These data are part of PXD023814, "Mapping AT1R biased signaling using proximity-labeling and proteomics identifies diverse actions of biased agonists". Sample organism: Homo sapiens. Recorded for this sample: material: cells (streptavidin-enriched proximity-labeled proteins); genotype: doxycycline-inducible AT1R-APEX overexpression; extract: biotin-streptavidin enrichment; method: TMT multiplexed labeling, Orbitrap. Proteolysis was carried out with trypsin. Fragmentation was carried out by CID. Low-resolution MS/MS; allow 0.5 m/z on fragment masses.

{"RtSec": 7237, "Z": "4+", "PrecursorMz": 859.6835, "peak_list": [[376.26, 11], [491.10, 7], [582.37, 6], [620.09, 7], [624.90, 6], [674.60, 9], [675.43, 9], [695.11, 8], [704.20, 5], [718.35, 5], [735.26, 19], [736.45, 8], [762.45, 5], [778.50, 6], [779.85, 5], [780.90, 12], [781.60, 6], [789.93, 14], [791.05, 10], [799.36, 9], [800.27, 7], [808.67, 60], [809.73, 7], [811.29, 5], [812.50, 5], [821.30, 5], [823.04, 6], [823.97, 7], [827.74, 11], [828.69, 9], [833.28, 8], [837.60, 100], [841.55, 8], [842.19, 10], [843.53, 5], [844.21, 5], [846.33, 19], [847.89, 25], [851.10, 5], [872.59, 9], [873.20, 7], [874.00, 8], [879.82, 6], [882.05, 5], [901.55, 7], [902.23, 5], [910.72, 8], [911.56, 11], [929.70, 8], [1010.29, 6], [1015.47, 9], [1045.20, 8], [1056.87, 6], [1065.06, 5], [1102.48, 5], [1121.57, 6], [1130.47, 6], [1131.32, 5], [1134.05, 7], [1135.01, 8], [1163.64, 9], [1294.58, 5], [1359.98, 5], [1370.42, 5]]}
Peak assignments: 376.26 y(1), 582.37 y(8)(2+), 718.35 y(4)-NH3, 735.26 y(4), 736.45 y(4) isotope, 789.93 b(12)(2+), 808.67 y(12)(2+), 837.60 b(13)-H2O(2+), 846.33 b(13)(2+), 873.20 y(13)(2+), 929.70 y(14)(2+), 1121.57 b(8), 1163.64 y(8), 1294.58 b(21)(2+)
Peptide call: [TMT6plex]-TVQFSDDVQVETIEPEPEPAFIDEDK[TMT6plex]
Conf.: very likely, 90%
Chemical formula: C147[13C]8H237N31[15N]2O54
Matched intensity: 43%
Backbone bonds with an ion: 8 of 25
Observed mass: 3434.705 Da